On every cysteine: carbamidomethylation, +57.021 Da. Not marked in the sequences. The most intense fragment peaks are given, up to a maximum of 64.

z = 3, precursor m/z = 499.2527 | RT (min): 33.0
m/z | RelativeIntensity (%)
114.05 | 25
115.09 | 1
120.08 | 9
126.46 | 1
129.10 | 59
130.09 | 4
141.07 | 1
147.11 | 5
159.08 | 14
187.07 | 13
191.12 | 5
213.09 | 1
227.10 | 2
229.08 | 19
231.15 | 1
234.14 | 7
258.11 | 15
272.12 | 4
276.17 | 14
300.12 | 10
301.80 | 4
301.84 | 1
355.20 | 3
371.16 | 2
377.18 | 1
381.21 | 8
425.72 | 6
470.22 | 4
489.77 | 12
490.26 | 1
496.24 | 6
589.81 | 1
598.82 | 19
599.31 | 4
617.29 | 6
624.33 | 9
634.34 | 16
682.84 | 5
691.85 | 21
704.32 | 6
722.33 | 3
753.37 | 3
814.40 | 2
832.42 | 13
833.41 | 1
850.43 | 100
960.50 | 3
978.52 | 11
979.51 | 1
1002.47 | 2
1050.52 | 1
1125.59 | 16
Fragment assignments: y1 +K 147.11 | y2 +S 234.14 | y3 +F 381.21 | y4 +D 496.24 | y5 +K 624.33 | y6 +E 753.37 | y7 +P 850.43 | y7(2+) 425.72 | y8 +K 978.52 | y8(2+) 489.77 | y9 +F 1125.59 | y10(2+) +A 598.82 | y11(2+) +A 634.34 | y12(2+) +D 691.85 | b2 +(+42.01)-AD 229.08 | b3 +A 300.12 | b4 +A 371.16 | y1-18 129.10 | y1-17 130.09 | y7-18 832.42 | y7-17 833.41 | y10-18(2+) 589.81 | y12-18(2+) 682.84 | a3 272.12 | int. DA-28 159.08 | int. DA 187.07 | int. PE 227.10 | int. DAA 258.11 | int. FK 276.17 | int. KPE 355.20 | int. PEKD 470.22 | int. PEKDF 617.29 | int. PEKDFS 704.32 | F immonium 120.08
Leading candidate: (+42.01)-ADAAFKPEKDFSK
Probability: 0.99
Could also be: none
PTMs: acetylation on the N-terminus
Theoretical neutral mass: 1494.7355 Da
Error: +0.5 ppm
Backbone bonds with an ion: 12 of 12
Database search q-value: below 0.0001
Protein: PCI domain-containing protein (SMACR_04308, A0A8S9A2G9)
Location: 2-14
Precursor neutral mass: 1494.736 Da
Stretches of unproven order: none

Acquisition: Sampled organism(s): Sordaria macrospora. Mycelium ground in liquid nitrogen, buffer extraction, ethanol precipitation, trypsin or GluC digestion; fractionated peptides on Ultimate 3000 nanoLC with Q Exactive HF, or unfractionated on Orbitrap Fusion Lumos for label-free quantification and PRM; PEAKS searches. The digestion used trypsin.